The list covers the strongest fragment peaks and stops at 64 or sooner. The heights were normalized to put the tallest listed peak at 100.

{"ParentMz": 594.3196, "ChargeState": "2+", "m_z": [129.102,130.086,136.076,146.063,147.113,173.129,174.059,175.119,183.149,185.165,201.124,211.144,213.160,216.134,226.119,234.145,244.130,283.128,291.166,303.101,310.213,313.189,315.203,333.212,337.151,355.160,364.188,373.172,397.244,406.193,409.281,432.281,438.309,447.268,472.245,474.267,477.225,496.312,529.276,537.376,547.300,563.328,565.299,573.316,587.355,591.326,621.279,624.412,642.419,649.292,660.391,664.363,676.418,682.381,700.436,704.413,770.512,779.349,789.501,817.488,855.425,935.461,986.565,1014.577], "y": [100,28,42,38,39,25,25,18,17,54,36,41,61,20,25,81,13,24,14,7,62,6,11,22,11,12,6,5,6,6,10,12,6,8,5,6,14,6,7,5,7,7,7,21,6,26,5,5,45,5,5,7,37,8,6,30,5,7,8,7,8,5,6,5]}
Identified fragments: {"129.102": "y1-H2O", "130.086": "y1-NH3", "146.063": "a1", "147.113": "y1", "174.059": "b1", "216.134": "y2-H2O", "234.145": "y2", "303.101": "b2", "310.213": "int PLV", "315.203": "y3-H2O", "333.212": "y3", "355.160": "int EDK-H2O", "373.172": "int EDK", "409.281": "int PLVV", "432.281": "y4", "438.309": "int KPLV", "496.312": "int PLVVS", "624.412": "y6-H2O", "642.419": "y6", "770.512": "y7", "855.425": "b7", "1014.577": "y9"}
Ranking:
- (+42.01)-MEDKPLVVSK	99%
Chemical formula: C52H90N12O17S
Precursor error: -1.8 ppm
Intensity explained: 45%
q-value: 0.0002
Neutral mass: 1186.625 Da
Order taken from the database: P5-L6

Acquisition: Organism of origin: Mus musculus. The sample: material: small intestine-derived extracellular vesicles; treatment: high-fat diet; extract: ultracentrifugation and sucrose cushion EV pellet. Enzymatic digestion was performed using trypsin. The peptides were measured on Q Exactive HF.